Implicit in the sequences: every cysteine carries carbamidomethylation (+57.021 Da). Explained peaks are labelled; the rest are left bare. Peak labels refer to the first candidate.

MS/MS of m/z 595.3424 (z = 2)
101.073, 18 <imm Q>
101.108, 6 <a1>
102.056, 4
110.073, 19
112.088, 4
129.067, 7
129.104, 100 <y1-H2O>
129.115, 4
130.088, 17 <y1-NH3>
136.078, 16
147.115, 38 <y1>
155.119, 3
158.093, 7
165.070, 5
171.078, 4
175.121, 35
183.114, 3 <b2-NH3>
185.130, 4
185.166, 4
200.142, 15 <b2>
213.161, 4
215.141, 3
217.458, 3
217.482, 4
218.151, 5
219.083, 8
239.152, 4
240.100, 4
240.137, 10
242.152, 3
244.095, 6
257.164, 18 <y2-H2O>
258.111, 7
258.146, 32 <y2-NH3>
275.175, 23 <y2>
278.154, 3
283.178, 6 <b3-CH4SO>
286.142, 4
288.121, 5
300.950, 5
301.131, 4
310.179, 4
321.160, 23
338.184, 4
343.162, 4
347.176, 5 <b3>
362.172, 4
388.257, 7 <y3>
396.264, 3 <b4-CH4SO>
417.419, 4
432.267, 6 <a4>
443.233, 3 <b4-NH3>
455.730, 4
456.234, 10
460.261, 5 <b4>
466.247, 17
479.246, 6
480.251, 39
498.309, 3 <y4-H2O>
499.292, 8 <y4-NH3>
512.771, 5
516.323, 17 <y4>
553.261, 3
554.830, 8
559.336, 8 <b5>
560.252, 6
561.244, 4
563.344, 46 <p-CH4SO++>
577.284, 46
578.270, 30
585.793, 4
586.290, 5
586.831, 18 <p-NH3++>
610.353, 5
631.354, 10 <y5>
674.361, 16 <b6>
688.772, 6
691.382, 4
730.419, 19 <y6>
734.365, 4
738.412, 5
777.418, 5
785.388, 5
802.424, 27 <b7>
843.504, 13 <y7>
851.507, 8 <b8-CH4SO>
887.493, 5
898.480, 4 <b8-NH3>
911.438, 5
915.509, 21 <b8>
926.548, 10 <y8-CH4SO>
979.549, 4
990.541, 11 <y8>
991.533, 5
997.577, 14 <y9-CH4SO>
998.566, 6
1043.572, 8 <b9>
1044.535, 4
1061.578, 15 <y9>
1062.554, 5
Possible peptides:
1. KAM[Oxidation]IVDQIQK, probability 0.99
Theoretical neutral mass: 1188.6536 Da; Matched intensity: 54%; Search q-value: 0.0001; Stretches of unproven order: none

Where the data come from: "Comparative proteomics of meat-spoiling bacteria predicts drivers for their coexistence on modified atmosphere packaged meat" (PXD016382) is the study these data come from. The sample: material: bacterial cells; medium: meat simulation medium; time: exponential growth phase. The peptides come from proteins digested with trypsin. Precursors were fragmented using HCD; instrument: Q Exactive HF-X.